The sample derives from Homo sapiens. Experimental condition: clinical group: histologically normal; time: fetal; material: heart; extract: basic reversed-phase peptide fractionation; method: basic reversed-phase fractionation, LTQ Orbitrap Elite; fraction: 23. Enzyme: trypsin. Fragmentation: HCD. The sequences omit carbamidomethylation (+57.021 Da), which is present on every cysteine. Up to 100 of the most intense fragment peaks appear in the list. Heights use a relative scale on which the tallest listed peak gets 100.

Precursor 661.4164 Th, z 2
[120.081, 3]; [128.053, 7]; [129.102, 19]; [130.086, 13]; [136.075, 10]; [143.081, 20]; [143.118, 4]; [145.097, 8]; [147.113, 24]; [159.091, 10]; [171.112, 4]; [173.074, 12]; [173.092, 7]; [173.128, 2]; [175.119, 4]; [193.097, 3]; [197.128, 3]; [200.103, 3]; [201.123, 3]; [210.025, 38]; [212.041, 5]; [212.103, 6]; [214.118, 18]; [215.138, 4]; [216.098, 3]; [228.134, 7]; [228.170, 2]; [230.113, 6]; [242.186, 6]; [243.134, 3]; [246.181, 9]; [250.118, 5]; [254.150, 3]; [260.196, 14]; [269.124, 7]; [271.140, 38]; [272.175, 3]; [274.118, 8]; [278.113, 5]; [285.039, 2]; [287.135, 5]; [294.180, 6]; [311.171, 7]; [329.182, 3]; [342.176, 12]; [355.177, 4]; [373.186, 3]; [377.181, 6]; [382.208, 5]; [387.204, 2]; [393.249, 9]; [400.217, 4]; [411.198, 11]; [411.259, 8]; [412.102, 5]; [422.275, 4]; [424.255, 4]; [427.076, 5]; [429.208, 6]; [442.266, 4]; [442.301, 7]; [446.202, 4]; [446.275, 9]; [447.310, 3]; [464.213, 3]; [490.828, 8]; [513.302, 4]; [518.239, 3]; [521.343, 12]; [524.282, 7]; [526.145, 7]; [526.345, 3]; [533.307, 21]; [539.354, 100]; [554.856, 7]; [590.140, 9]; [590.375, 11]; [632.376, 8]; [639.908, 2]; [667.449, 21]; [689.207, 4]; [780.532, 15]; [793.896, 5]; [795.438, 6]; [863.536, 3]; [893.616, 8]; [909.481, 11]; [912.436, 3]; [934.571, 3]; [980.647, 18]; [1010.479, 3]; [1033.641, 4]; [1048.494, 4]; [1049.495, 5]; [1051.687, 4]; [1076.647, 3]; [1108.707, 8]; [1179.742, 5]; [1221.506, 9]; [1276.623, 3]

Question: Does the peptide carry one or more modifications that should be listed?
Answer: Yes - carbamylation on the N-terminus.

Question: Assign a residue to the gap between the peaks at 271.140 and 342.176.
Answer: Observed difference: 71.036. Matching residue: alanine (A). Residue mass: 71.037.

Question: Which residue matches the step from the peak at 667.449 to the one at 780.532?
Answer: Observed difference: 113.083. Matching residue: leucine or isoleucine (L/I). Residue mass: 113.084.

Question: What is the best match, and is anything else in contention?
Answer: [Carbamyl]-VAGASLLKPPVVK (prob. 99%)

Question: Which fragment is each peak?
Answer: {"y1": 147.113, "y2": 246.181, "y4": 442.301, "y5": 539.354, "y6": 667.449, "y7": 780.532, "y8": 893.616, "y8 2+": 447.310, "y9": 980.647, "y9 2+": 490.828, "y10": 1051.687, "y10 2+": 526.345, "y11": 1108.707, "y11 2+": 554.856, "y12": 1179.742, "y12 2+": 590.375, "b1": 143.081, "b2": 214.118, "b3": 271.140, "b4": 342.176, "b5": 429.208, "b11": 1076.647, "y1-H2O": 129.102, "y1-NH3": 130.086, "y2-H2O": 228.170, "b5-H2O": 411.198, "b6-H2O": 524.282, "int(SL-CO)": 173.128, "int(PV)": 197.128, "int(AGA)": 200.103, "int(SL)": 201.123, "int(GAS)": 216.098, "int(LK)": 242.186, "int(AGAS)": 287.135, "int(PPV)": 294.180, "int(GASL)": 329.182, "int(PPVV)": 393.249, "int(KPPV)": 422.275}